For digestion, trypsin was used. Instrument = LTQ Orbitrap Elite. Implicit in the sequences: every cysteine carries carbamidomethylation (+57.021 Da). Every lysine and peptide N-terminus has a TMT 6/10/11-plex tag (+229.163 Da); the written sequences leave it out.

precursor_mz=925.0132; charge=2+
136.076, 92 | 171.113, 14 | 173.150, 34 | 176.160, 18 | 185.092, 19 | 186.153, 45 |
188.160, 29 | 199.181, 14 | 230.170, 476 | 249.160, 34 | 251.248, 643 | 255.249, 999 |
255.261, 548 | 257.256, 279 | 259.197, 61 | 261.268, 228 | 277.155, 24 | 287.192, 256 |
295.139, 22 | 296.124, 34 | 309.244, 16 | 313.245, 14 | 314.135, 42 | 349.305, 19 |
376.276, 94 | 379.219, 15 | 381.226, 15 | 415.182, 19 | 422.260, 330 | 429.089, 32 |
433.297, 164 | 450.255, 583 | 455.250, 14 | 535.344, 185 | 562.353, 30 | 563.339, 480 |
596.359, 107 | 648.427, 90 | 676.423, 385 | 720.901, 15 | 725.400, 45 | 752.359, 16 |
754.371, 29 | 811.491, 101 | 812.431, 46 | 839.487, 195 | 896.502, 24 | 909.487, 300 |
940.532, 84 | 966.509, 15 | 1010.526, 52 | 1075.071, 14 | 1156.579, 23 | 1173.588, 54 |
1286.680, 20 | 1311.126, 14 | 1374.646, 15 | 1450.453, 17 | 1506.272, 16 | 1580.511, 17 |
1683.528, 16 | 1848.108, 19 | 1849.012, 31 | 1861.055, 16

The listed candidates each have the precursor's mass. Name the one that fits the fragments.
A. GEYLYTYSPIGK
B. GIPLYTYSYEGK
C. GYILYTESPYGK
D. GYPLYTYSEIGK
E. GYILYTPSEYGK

E; GYILYTPSEYGK. Totals of matched b and y ions: 3 for A, 5 for B, 14 for C, 4 for D and 16 for E.

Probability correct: 0.99
Labelled peaks: {"b2": 450.255, "b3": 563.339, "cleaved tag": 230.170, "b4": 676.423, "a2": 422.260, "y6": 909.487, "b1": 287.192, "b5": 839.487, "a3": 535.344, "y2": 433.297, "y3": 596.359, "a5": 811.491, "y1": 376.276, "immonium Y": 136.076, "a4": 648.427, "b6": 940.532, "a1": 259.197, "y8": 1173.588, "y7": 1010.526, "y5": 812.431, "y4": 725.400, "internal PSE": 314.135, "internal PSE-H2O": 296.124, "internal YI-CO": 249.160, "precursor": 1849.012, "internal YI": 277.155, "y8-NH3": 1156.579, "y9": 1286.680, "internal PS": 185.092, "internal TPSE": 415.182, "y6²⁺": 455.250}